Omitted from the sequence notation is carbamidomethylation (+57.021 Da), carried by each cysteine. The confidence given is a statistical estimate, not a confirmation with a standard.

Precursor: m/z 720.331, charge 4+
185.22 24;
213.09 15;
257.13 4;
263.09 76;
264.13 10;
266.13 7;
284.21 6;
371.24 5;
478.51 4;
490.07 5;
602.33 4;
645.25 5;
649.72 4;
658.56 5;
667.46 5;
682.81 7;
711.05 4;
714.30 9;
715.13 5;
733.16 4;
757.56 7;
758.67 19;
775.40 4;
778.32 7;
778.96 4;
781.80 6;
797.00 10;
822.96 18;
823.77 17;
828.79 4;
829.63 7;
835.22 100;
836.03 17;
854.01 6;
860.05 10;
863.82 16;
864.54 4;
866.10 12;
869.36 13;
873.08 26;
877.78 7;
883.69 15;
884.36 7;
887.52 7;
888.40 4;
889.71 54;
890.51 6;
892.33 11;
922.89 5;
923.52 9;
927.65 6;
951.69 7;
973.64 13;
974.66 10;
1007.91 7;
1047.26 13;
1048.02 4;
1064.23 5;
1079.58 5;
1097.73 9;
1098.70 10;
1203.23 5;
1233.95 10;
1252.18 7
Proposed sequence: SGGGGGGGDRRPSSGGGAKPNYDLDDDIPF (good, 90%)
Modifications: none; Monoisotopic mass: 2877.2914 Da; Explained intensity: 36%; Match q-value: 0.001; From protein: Single-stranded DNA-binding protein (Mchl_2518, B7L0Y9); Residues: 160-189; Precursor neutral mass: 2877.295 Da; Order taken from the database: S1-D9, R10-S13, S14-N21, Y22-L24, P29-F30
What each peak is: 263.09 (y2); 602.33 (b9); 714.30 (b18²⁺ or b24-H2O³⁺); 758.67 (b25³⁺ or b10); 797.00 (b26³⁺); 835.22 (b27³⁺); 873.08 (b28³⁺); 884.36 (b21²⁺); 1079.58 (b24²⁺); 1098.70 (b13); 1252.18 (b27²⁺)

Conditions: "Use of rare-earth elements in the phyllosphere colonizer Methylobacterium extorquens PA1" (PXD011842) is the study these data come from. The biological material was derived from Methylorubrum extorquens PA1. Digestion enzyme: trypsin. Acquisition details: instrument Orbitrap Fusion, fragmentation HCD. Fragment masses are of low resolution, good to about 0.5 m/z.